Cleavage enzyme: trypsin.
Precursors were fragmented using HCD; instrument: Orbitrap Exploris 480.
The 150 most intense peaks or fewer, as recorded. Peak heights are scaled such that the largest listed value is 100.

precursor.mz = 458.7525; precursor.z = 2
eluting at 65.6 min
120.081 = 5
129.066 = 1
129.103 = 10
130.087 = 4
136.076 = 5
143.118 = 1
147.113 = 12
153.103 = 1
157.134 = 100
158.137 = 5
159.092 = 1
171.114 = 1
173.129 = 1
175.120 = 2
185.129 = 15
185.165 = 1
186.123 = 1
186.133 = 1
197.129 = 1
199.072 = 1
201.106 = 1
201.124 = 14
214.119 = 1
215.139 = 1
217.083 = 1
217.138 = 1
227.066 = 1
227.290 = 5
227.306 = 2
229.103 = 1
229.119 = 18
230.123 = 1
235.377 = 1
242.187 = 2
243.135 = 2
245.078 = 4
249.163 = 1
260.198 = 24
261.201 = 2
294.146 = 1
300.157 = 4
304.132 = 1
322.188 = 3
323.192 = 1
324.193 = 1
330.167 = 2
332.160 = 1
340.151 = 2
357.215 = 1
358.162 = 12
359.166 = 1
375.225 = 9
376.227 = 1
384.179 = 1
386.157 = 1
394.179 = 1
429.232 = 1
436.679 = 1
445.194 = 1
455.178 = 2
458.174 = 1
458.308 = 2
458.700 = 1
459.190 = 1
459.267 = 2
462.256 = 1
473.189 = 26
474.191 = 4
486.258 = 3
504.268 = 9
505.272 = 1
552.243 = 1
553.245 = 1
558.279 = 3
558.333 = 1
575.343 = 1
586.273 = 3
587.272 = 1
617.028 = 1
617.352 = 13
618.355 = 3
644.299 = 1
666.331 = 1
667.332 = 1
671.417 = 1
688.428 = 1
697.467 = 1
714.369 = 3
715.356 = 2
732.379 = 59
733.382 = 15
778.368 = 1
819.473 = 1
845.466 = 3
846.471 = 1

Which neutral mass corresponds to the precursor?
Evaluating 2 × (m/z − 1.00728) gives 915.490 Da.

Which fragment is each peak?
157.134 = a2, 732.379 = y6, 473.189 = int DLED, 260.198 = y2, 229.119 = int ID, 185.129 = b2, 733.382 = y6 isotope, 201.124 = int ID-CO, 617.352 = y5, 147.113 = y1, 358.162 = int DLE, 129.103 = y1-H2O, 375.225 = y3, 504.268 = y4, 158.137 = a2 isotope, 300.157 = b3, 245.078 = int ED, 130.087 = y1-NH3, 474.191 = int DLED isotope, 845.466 = y7, 618.355 = y5 isotope, 486.258 = y4-H2O, 714.369 = y6-H2O, 715.356 = y6-NH3, 242.187 = y2-H2O, 261.201 = y2 isotope, 243.135 = int LE, 340.151 = int DLE-H2O, 186.133 = b2 isotope, 359.166 = int DLE isotope, 230.123 = int ID isotope, 215.139 = int LE-CO, 376.227 = y3 isotope, 505.272 = y4 isotope, 227.066 = int ED-H2O, 846.471 = y7 isotope, 217.083 = int ED-CO, 357.215 = y3-H2O

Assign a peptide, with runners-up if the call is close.
AIDLEDIK
Probability correct: 99%
Next best: none

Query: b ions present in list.
b2 and b3.

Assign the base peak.
m/z 157.134 = a2; the first 2 residues (AI), charge 1+, minus CO.

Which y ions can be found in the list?
y1, y2, y3, y4, y5, y6 and y7.

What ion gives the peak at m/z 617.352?
The ion y5 gives the peak at m/z 617.352; it corresponds to the last 5 residues (LEDIK), charge 1+.